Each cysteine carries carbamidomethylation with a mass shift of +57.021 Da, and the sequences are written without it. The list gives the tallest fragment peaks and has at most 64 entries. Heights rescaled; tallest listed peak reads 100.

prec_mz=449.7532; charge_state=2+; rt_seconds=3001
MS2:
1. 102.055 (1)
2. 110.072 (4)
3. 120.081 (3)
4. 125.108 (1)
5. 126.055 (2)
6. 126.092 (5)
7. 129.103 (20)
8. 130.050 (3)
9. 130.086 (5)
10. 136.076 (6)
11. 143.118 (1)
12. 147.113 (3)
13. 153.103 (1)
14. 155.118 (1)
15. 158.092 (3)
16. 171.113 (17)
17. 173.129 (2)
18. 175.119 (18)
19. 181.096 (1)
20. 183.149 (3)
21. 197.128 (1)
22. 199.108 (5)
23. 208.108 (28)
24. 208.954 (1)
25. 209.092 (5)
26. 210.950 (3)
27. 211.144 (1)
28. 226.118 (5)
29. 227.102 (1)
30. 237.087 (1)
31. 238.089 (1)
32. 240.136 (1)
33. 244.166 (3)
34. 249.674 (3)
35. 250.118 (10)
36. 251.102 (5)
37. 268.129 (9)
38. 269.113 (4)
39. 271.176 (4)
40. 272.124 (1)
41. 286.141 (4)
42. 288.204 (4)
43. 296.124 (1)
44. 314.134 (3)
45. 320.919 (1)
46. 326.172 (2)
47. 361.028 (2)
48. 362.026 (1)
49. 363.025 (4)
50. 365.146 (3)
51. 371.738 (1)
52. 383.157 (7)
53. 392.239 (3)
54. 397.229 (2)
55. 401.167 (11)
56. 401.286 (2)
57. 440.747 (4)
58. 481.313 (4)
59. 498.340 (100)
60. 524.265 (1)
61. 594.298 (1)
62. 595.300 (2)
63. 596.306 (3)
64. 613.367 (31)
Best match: (+42.01)-DKDPILR, probability 0.85
Theoretical neutral mass: 897.4920 Da | Intensity explained: 55% | Cleavages seen: 5 of 6 | Protein: 26S proteasome non-ATPase regulatory subunit 1 (PSMD1, Q99460) | Position in protein: 573-579 | Organism: Homo sapiens | Neutral mass: 897.492 Da | Stretches of unproven order: D1-K2
Ion assignments: 498.340 y4; 613.367 y5; 175.119 y1; 401.167 b3; 268.129 b2-H2O; 383.157 b3-H2O; 440.747 prec-H2O 2+; 269.113 b2-NH3; 271.176 y2-NH3; 286.141 b2; 481.313 y4-NH3; 288.204 y2; 249.674 y4 2+; 158.092 y1-NH3; 183.149 internal-PI-CO; 130.050 a1; 401.286 y3; 326.172 internal-DPI; 211.144 internal-PI

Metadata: Organism of origin: Homo sapiens. Formaldehyde cross-linking, lysis with bortezomib, anti-FLAG agarose pull-down, 3xFLAG peptide elution, decrosslinking in LDS buffer, short SDS-PAGE, in-gel trypsin digestion, LC-MS/MS on Q Exactive. Sample details: strain: HCT116; material: cells; genotype: PSMD6-EGFP-3xFLAG knock-in (homozygous); treatment: formaldehyde cross-linking 0.2%; extract: anti-FLAG pull-down, FLAG peptide elution. Proteolysis was carried out with trypsin. The instrument in this experiment was Q Exactive; ions were fragmented by HCD.